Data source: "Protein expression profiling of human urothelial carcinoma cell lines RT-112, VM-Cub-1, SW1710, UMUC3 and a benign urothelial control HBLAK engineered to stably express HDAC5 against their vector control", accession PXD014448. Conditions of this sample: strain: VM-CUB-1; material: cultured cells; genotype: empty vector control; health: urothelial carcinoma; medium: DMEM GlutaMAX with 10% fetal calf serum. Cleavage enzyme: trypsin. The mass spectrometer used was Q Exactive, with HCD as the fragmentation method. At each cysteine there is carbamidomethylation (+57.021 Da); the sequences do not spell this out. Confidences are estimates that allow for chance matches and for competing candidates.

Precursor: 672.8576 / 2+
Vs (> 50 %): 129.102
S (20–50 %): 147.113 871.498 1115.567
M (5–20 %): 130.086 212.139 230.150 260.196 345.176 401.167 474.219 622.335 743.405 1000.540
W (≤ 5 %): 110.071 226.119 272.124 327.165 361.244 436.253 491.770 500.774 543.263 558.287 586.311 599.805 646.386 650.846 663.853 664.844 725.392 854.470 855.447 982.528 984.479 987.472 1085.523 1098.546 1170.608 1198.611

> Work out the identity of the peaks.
[(147.113, "y1+"), (260.196, "y2+"), (361.244, "y3+"), (646.386, "y5+"), (871.498, "y7+"), (436.253, "y7++"), (1000.540, "y8+"), (500.774, "y8++"), (1115.567, "y9+"), (558.287, "y9++"), (622.335, "y10++"), (230.150, "b2+"), (345.176, "b3+"), (474.219, "b4+"), (984.479, "b8+"), (1085.523, "b9+"), (543.263, "b9++"), (1198.611, "b10+"), (599.805, "b10++"), (129.102, "y1-H2O+"), (130.086, "y1-NH3+"), (854.470, "y7-NH3+"), (982.528, "y8-H2O+"), (491.770, "y8-H2O++"), (1098.546, "y9-NH3+"), (212.139, "b2-H2O+"), (327.165, "b3-H2O+"), (1170.608, "a10+"), (663.853, "precursor-H2O++"), (226.119, "PQ internal"), (725.392, "PQRETL internal")]

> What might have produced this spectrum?
1) TKDEPQRETLK - secure

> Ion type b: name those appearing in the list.
b2, b3, b4, b8, b9 and b10.

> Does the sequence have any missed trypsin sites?
The missed-cleavage count is 2, with no cut after K2 and R7.

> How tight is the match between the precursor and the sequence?
The error is -2.9 ppm, given a calculated m/z of 672.8595.

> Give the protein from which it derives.
CD9 antigen (CD9, P21926), residues 134 to 144.